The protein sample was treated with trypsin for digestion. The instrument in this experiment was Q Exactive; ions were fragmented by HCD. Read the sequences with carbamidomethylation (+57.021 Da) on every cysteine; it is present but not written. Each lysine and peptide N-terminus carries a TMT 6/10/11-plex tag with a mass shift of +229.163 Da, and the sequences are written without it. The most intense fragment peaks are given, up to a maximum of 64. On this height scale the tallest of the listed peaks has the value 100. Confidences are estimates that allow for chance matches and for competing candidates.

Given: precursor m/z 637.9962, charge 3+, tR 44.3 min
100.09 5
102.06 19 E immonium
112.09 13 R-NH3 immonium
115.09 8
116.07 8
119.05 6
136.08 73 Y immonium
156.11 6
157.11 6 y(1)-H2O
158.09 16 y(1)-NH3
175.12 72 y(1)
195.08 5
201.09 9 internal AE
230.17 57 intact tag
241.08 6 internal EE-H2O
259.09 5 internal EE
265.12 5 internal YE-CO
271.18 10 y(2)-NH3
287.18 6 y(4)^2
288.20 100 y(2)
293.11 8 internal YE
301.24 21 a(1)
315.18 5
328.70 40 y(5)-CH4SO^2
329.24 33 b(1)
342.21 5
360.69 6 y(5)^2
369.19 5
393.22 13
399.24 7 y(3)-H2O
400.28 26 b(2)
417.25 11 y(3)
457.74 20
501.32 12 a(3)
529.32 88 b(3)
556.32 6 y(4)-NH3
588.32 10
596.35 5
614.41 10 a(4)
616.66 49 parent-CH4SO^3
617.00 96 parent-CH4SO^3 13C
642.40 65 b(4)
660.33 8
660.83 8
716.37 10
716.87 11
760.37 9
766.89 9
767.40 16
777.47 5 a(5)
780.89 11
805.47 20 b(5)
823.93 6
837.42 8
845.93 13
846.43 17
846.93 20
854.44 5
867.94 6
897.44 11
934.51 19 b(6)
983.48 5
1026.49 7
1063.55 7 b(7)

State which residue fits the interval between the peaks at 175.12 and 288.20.
That is a gap of 113.08, so it matches leucine or isoleucine (L/I) (residue mass 113.08).

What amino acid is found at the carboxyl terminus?
Arginine, symbol R.

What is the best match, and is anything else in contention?
VAELYEEEM(+15.99)RELR (prob. 0.99)

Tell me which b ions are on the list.
b1, b2, b3, b4, b5, b6 and b7.